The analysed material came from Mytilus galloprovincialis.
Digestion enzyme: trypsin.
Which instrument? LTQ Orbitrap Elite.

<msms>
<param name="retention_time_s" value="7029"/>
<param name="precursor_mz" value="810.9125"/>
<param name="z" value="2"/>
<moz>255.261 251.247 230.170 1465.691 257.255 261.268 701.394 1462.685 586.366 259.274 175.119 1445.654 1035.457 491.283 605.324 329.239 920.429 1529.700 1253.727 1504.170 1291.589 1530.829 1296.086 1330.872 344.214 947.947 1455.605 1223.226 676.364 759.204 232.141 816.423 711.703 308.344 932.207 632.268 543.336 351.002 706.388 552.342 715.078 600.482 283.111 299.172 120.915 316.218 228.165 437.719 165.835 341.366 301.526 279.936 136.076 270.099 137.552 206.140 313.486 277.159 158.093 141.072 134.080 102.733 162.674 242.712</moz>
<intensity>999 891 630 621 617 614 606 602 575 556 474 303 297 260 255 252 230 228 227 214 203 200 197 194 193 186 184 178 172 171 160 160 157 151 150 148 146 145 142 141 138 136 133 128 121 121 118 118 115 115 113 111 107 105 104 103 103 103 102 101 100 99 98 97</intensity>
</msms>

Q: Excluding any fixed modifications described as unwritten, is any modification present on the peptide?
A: Yes, it has a TMT 6/10/11-plex tag on the N-terminus and deamidation on N6.

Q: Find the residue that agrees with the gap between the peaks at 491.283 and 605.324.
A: The two peaks differ by 114.041; this matches asparagine (N), residue mass 114.043.

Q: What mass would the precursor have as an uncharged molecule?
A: Evaluating 2 × (m/z − 1.00728) gives 1619.810 Da.

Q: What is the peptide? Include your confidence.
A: (+229.16)-NFNAEN(+0.98)DANILR
Reliability: 99%
Next best: none

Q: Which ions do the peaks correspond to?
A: 158.09 (y1-NH3); 175.12 (y1); 230.17 (intact tag); 299.17 (ANI internal); 316.22 (a1); 344.21 (b1); 491.28 (b2); 586.37 (y5); 605.32 (b3); 676.36 (b4); 701.39 (y6); 816.42 (y7); 920.43 (b6); 1035.46 (b7)

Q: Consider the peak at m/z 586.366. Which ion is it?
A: m/z 586.366: y5, the last 5 residues (ANILR), charge 1+.

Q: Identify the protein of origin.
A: Annexin (MGAL_10B077544, A0A8B6CAA6), residues 168 to 179.